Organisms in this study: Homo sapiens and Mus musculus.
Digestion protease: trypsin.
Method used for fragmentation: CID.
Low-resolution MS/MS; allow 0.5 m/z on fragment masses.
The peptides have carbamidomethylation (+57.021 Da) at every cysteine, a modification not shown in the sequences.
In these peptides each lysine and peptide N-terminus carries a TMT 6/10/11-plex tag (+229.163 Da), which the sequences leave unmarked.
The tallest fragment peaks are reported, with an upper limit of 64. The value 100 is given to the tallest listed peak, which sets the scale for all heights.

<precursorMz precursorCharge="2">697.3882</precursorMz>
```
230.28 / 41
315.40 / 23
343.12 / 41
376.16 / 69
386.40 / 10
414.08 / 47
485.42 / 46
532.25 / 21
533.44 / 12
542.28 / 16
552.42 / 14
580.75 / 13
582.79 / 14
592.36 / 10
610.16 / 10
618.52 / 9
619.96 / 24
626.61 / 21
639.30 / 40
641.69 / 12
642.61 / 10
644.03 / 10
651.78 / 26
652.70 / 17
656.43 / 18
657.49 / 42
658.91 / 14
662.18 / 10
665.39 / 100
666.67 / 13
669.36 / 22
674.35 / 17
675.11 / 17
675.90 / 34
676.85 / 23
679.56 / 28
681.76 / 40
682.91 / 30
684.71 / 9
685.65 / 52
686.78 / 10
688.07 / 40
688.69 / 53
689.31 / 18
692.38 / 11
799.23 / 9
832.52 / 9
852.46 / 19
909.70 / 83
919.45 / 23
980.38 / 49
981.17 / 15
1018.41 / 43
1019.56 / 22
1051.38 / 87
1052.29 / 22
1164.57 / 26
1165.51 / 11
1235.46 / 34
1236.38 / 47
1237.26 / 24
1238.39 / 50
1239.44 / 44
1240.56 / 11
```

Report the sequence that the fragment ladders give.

Precursor m/z 697.3882, charge 2+, neutral mass 1392.762 Da.

y ions in order from the C-terminus, measured from water plus a proton (19.018):
y1 376.16: +357.14 = K(+229.16)
y? 532.25: +156.09 = a gap that could be R, or G + V
y? 692.38: +160.13 = C(+57.02)
y? 852.46: +160.08 = C(+57.02)
y? 980.38: +127.92 = a gap that could be Q, or A + G
y? 1051.38: +71.00 = A
Mass difference, last y ion to MH+: 342.39 = L/I with the terminal +229.16

From the N-terminus, the b series, with one proton (1.007) as its origin:
b1 343.12: +342.11 = L/I with the terminal +229.16
b2 414.08: +70.96 = A
b3 485.42: +71.34 = A
b4 542.28: +56.86 = G
b? 919.45: +377.17 = a gap (residues unknown)
b? 1018.41: +98.96 = V
Last b -> MH+ - H2O (whole peptide): 357.35 = K(+229.16)

From b 919.45, y 532.25 and the neutral mass: 56.92 = G

The matched peptide is LAAGCCGVK, calculated mass 1392.762 Da. The masses do not tell L from I, so that choice is not read from the ladders.

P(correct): 0.99
Matched peaks:
343.12	b1
376.16	y1
414.08	b2
485.42	b3
532.25	y3
542.28	b4
688.07	prec-H2O 2+
692.38	y4
852.46	y5
919.45	b7
980.38	y7
1018.41	b8
1019.56	b8 isotope
1051.38	y8
1052.29	y8 isotope